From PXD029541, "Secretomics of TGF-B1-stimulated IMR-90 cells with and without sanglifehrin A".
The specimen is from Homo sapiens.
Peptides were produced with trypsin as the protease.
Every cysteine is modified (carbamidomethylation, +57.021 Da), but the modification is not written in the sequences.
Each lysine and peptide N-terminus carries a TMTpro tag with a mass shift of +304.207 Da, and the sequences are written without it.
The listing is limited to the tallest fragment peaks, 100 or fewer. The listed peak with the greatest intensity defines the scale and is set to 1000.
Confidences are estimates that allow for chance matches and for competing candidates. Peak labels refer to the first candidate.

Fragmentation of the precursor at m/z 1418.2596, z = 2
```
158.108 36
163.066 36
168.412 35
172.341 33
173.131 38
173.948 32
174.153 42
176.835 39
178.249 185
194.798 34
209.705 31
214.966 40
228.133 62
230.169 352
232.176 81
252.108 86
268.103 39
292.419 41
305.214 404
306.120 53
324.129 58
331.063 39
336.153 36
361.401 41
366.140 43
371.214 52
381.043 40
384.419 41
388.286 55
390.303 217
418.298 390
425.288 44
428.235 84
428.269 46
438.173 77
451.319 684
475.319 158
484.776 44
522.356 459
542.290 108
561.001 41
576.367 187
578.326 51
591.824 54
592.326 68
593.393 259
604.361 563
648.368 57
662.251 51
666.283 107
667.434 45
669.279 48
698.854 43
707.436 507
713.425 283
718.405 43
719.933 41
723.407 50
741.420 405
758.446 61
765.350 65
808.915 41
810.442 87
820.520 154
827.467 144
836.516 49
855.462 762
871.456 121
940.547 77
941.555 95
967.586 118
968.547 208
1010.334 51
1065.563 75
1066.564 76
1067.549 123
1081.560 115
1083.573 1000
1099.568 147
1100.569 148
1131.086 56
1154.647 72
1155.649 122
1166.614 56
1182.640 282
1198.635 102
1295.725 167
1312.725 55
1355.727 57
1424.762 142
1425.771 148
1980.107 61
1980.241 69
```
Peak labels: none
Leading candidate: no reliable match
Neutral mass: 2834.505 Da